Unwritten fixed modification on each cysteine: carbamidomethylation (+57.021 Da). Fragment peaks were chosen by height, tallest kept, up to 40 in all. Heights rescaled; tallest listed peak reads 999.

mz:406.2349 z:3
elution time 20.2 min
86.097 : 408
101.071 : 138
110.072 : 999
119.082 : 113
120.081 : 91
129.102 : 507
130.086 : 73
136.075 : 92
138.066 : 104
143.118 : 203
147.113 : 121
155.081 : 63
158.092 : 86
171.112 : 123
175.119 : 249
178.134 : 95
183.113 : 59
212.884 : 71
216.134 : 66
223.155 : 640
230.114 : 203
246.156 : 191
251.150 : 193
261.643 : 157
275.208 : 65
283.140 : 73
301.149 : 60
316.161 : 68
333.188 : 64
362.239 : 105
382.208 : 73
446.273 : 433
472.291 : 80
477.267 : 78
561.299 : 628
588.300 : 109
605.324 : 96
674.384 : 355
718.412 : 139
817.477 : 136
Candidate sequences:
- VATQVLQDSKK	secure
Backbone bonds with an ion: 8 of 10 | Neutral mass: 1215.683 Da | Order taken from the database: V1-A2, T3-Q4
Annotation: 129.102 [y1-18], 86.097 [immonium L/I], 143.118 [a2], 718.412 [y6], 101.071 [immonium Q], 817.477 [y7], 171.112 [b2], 147.113 [y1], 588.300 [y5-17], 362.239 [y3], 605.324 [y5], 477.267 [y4], 382.208 [b4-18], 283.140 [int. ATQ-18], 130.086 [y1-17], 275.208 [y2], 301.149 [int. ATQ]

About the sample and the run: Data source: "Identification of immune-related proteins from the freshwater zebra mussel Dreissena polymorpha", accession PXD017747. The sample material stems from Dreissena polymorpha. The protease used was trypsin. The spectra were recorded on Q Exactive HF.